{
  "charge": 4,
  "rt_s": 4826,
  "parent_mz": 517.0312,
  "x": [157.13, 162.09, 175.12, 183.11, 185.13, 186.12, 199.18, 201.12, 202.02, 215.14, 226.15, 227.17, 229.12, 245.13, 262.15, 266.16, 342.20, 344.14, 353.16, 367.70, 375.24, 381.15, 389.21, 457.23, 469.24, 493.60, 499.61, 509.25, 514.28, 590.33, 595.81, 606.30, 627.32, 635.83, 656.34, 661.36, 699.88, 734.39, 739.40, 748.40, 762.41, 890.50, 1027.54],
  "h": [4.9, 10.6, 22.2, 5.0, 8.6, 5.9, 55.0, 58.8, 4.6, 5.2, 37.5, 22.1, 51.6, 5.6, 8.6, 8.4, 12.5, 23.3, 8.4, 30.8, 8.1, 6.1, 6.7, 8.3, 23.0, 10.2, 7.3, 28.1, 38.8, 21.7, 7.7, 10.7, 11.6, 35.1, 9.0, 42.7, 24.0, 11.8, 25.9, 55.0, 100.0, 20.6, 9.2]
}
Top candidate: ILDLDPKAGDHKTANTLSR
Estimated probability: 0.99
Modifications: none | Precursor error: -0.3 ppm | Intensity explained: 82% | Cleavages seen: 13 of 18 | Precursor neutral mass: 2064.096 Da
What each peak is: {"y1+": 175.12, "LS-H2O internal": 183.11, "a2+": 199.18, "LS internal": 201.12, "TL internal": 215.14, "PK internal": 226.15, "b2+": 227.17, "LD internal": 229.12, "y2-NH3+": 245.13, "y2+": 262.15, "HK internal": 266.16, "b3+": 342.20, "DLD internal": 344.14, "y3+": 375.24, "AGDH internal": 381.15, "LDLD internal": 457.23, "PKAGD internal": 469.24, "y9++": 514.28, "y5+": 590.33, "PKAGDH internal": 606.30, "y12-NH3++": 627.32, "y12++": 635.83, "y6+": 661.36, "y13++": 699.88, "y14-H2O++": 739.40, "y14++": 748.40, "y7+": 762.41, "y8+": 890.50}

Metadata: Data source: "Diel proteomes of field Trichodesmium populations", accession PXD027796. Protease used: trypsin. Instrument | Q Exactive HF.